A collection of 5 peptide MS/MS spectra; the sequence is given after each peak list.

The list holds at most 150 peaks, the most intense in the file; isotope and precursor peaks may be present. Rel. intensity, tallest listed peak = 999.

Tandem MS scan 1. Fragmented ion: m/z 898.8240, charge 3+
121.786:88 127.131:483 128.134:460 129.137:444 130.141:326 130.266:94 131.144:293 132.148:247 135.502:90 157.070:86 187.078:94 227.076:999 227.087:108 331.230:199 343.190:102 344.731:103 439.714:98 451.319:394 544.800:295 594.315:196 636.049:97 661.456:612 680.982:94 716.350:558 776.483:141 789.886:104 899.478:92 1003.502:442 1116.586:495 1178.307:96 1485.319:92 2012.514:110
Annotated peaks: 661.456 y(3), 716.350 b(10)²⁺, 1116.586 b(7), 127.131 reporter ion, 128.134 reporter ion, 129.137 reporter ion, 1003.502 b(6), 451.319 y(1), 130.141 reporter ion, 131.144 reporter ion, 132.148 reporter ion, 331.230 y(3)²⁺, 594.315 b(8)²⁺, 776.483 y(4), 789.886 b(11)²⁺, 343.190 b(3)²⁺
Candidates:
1) (tmtpro)-WHGFGNLAEDFNLLDPIK(tmtpro) - very high, 99%
Chemical formula: C114[13C]14H190N26[15N]4O33 | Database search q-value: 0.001 | Residues whose order the peaks leave open: W1-G3, F4-N6, E9-D10, N12-L14, P16-I17

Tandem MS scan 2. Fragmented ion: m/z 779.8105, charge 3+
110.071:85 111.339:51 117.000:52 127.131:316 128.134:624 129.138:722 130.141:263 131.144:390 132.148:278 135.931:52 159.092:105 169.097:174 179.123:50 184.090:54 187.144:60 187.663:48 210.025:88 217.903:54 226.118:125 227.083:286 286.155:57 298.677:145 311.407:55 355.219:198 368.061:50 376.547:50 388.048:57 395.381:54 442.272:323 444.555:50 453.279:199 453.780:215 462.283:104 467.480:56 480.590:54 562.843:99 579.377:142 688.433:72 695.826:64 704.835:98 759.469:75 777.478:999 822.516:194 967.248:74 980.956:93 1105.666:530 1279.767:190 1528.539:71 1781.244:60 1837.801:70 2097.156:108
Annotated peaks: 777.478 y(5), 129.138 reporter ion, 128.134 reporter ion, 1105.666 b(8)-H2O, 131.144 reporter ion, 442.272 b(1), 127.131 reporter ion, 132.148 reporter ion, 130.141 reporter ion, 453.780 b(6)-H2O²⁺ iso1, 453.279 b(6)-H2O²⁺, 355.219 b(4)²⁺, 822.516 b(5), 1279.767 b(10), 169.097 internal PA, 298.677 b(3)²⁺, 579.377 y(3), 226.118 internal GPA, 462.283 b(6)²⁺, 110.071 Imm-H, 759.469 y(5)-H2O
Candidates:
1) (tmtpro)-HPGLITLSVGPAIPTAGK(tmtpro) - high, 90%
Chemical formula: C95[13C]14H183N23[15N]4O28 | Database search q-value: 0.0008 | Residues whose order the peaks leave open: P2-G3, L7-G10, P11-I13, P14-T15, A16-K18

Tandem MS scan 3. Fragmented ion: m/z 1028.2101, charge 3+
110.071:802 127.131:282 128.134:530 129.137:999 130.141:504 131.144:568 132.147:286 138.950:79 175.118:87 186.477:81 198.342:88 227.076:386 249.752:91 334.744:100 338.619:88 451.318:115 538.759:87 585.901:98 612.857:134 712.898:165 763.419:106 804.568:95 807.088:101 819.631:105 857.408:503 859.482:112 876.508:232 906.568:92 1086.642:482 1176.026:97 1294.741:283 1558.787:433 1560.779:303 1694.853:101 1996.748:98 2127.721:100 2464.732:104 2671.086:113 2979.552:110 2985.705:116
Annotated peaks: 129.137 reporter ion, 110.071 Imm-H, 131.144 reporter ion, 128.134 reporter ion, 130.141 reporter ion, 857.408 y(7), 1086.642 b(8), 1558.787 y(13), 132.147 reporter ion, 1294.741 b(10), 127.131 reporter ion, 876.508 b(6), 859.482 b(6)-NH3, 175.118 y(1)
Candidates:
1) (tmtpro)-INGVTSPLHAETPYINTIPVENQDR - high, 90%
Chemical formula: C129[13C]7H217N35[15N]2O44 | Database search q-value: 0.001 | Residues whose order the peaks leave open: I1-S6, P7-L8, H9-A10, E11-T12, P13-I18, P19-D24

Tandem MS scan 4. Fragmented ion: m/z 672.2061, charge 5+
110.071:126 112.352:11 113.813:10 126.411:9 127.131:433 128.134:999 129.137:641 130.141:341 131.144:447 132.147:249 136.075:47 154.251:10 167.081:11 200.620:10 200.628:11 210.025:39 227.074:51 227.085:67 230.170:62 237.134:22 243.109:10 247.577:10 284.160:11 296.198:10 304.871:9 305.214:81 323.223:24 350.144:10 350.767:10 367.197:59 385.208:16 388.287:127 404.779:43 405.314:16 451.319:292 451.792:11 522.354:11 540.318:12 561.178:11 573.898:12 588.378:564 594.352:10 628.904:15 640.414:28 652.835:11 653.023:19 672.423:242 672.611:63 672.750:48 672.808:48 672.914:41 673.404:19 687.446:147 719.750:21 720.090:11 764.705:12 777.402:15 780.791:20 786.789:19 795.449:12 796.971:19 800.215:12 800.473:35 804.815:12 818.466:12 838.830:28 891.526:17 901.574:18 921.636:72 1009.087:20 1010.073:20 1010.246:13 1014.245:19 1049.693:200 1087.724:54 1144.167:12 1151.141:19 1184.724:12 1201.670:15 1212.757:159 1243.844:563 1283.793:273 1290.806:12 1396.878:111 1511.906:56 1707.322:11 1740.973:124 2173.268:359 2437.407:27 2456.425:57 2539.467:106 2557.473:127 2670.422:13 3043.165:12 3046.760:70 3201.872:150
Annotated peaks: 128.134 reporter ion, 129.137 reporter ion, 588.378 y(2), 131.144 reporter ion, 127.131 reporter ion, 2173.268 b(11), 130.141 reporter ion, 451.319 y(1), 1283.793 b(6), 132.147 reporter ion, 1049.693 b(4), 1212.757 b(5), 687.446 y(3), 2557.473 b(15), 110.071 Imm-H, 1740.973 b(10), 1396.878 b(7), 2539.467 b(15)-H2O, 305.214 tag ion, 921.636 b(3), 2456.425 b(14), 1511.906 b(8), 136.075 Imm-Y, 404.779 b(2)²⁺, 237.134 internal VH, 901.574 y(5), 385.208 internal PSVT, 777.402 internal DNDK(tmtpro), 1184.724 y(8), 284.160 internal PSV
Candidates:
1) (tmtpro)-K(tmtpro)AIQYAIDNDK(tmtpro)PSVTIVHK(tmtpro) - very high, 99%
Chemical formula: C128[13C]28H258N30[15N]8O41 | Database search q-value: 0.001 | Residues whose order the peaks leave open: K1-A2, N9-D10, P12-V14

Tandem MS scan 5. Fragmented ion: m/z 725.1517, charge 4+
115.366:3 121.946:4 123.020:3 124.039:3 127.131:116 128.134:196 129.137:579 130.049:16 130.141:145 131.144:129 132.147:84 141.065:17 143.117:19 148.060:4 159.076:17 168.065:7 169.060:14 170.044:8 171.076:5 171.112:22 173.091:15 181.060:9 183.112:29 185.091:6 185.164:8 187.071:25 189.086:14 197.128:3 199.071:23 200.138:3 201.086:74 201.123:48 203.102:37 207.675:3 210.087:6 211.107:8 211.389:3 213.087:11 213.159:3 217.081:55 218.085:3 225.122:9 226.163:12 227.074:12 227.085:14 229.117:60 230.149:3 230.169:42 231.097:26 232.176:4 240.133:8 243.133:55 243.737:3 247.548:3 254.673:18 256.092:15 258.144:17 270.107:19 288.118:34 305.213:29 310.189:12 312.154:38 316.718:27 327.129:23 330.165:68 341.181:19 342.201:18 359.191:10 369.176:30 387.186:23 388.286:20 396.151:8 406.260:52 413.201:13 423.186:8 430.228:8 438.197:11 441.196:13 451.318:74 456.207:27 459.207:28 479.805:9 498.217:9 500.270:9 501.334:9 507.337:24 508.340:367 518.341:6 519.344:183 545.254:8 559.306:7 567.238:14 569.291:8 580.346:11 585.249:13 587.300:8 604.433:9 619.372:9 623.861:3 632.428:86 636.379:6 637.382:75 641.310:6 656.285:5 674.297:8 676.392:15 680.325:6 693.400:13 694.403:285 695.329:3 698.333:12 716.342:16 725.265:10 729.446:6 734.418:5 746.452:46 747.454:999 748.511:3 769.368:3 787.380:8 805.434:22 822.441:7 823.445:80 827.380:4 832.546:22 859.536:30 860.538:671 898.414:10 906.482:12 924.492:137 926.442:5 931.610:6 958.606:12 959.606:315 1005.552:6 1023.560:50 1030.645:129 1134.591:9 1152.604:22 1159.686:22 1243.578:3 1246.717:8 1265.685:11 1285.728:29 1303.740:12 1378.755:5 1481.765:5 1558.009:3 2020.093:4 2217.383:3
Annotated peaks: 747.454 b(4), 860.538 b(5), 129.137 reporter ion, 508.340 y(2), 959.606 b(6), 694.403 y(4), 128.134 reporter ion, 519.344 b(2), 130.141 reporter ion, 924.492 y(6), 1030.645 b(7), 131.144 reporter ion, 127.131 reporter ion, 632.428 b(3), 132.147 reporter ion, 823.445 y(5), 637.382 y(3), 201.086 internal AE, 451.318 y(1), 330.165 internal ISE, 229.117 internal ID, 217.081 internal ES, 243.133 internal EL, 406.260 b(1), 1023.560 y(7), 201.123 internal IS, 312.154 internal ISE-H2O, 203.102 internal TE-CO, 288.118 internal AES, 1285.728 b(10)-H2O, 305.213 tag ion, 183.112 internal IS-H2O, 459.207 internal SELE, 231.097 internal TE, 187.071 internal EG, 199.071 internal ES-H2O, 387.186 internal VAES, 805.434 y(5)-H2O, 1159.686 b(8), 1152.604 y(8), 832.546 a(5), 171.112 internal VA, 270.107 internal AES-H2O, 143.117 internal VA-CO, 342.201 internal LID, 254.673 y(2)²⁺, 159.076 internal EG-CO, 258.144 internal SGI, 676.392 y(4)-H2O, 173.091 internal AE-CO, 189.086 internal ES-CO, 169.060 internal EG-H2O, 906.482 y(6)-H2O, 310.189 y(3)-H2O²⁺, 226.163 y(1)²⁺, 1303.740 b(10), 213.087 internal TE-H2O, 1265.685 y(9), 501.334 b(2)-H2O, 225.122 internal EL-H2O, 1134.591 y(8)-H2O, 619.372 y(3)-H2O, 604.433 a(3), 240.133 internal SGI-H2O, 185.164 internal LV-CO, 1246.717 b(9), 1005.552 y(7)-H2O, 931.610 a(6), 729.446 b(4)-H2O, 1481.765 y(11), 213.159 internal LV, 218.085 internal ES iso1
Candidates:
1) (tmtpro)-TLIDLVAESGISELEVTEGEGK(tmtpro) - very high, 99%
Chemical formula: C114[13C]14H215N25[15N]4O45 | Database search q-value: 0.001 | Residues whose order the peaks leave open: S12-E13

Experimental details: The digestion used trypsin. Run on Orbitrap Exploris 480. Fragment m/z values are singly charged equivalents where a charge could be assigned, and as recorded otherwise.